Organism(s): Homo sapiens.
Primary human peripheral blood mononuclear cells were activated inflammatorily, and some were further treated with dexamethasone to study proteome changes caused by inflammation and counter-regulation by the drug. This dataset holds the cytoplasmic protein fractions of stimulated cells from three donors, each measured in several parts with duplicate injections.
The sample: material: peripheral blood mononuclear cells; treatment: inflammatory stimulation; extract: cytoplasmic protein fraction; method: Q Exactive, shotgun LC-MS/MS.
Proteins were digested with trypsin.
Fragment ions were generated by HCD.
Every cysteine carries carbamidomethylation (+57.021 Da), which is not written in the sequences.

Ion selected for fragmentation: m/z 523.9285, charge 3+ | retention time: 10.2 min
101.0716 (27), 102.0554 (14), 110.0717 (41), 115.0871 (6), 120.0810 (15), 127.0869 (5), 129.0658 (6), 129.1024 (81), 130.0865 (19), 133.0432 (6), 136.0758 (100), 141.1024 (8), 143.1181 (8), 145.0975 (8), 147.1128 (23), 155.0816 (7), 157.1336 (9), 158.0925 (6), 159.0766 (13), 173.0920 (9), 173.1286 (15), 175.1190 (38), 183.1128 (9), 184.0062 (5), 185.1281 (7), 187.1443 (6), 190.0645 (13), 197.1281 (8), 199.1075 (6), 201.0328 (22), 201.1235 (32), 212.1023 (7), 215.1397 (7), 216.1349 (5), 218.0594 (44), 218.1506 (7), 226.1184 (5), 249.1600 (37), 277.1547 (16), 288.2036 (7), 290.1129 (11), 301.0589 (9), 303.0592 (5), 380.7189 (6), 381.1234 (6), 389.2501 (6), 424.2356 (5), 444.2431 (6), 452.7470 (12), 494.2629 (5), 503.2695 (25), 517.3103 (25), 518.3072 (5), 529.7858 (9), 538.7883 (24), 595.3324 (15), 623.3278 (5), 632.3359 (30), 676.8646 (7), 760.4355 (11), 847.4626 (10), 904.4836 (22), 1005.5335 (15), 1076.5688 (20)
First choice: GCYLATGSKDQTIR, high
Modified residues: only the fixed ones; Precursor mass error: +1.3 ppm; Backbone bonds with an ion: 12 of 13; Source protein: Gem-associated protein 5 (GEMIN5, Q8TEQ6); Organism: Homo sapiens; Observed mass: 1568.764 Da
Labelled peaks:
136.08	immonium Y
218.06	b(2)
175.12	y(1)
249.16	int(YL-CO)
632.34	y(5)
101.07	immonium Q
517.31	y(4)
503.27	y(9)++
538.79	y(10)++
904.48	y(8)
1076.57	y(10)
277.15	int(YL)
595.33	y(11)++
1005.53	y(9)
190.06	a(2)
159.08	int(TG)
452.75	y(8)++
760.44	y(6)
847.46	y(7)
173.09	int(AT)
529.79	y(10)-H2O++
157.13	int(LA-CO)
145.10	int(AT-CO)
197.13	int(TI-H2O)
155.08	int(AT-H2O)
185.13	int(LA)
215.14	int(TI)
676.86	y(12)++
288.20	y(2)
381.12	b(3)
158.09	y(1)-NH3
133.04	immonium C(cam)
187.14	int(TI-CO)
380.72	y(6)++
389.25	y(3)
424.24	y(7)++
216.13	int(SK)
494.26	y(9)-H2O++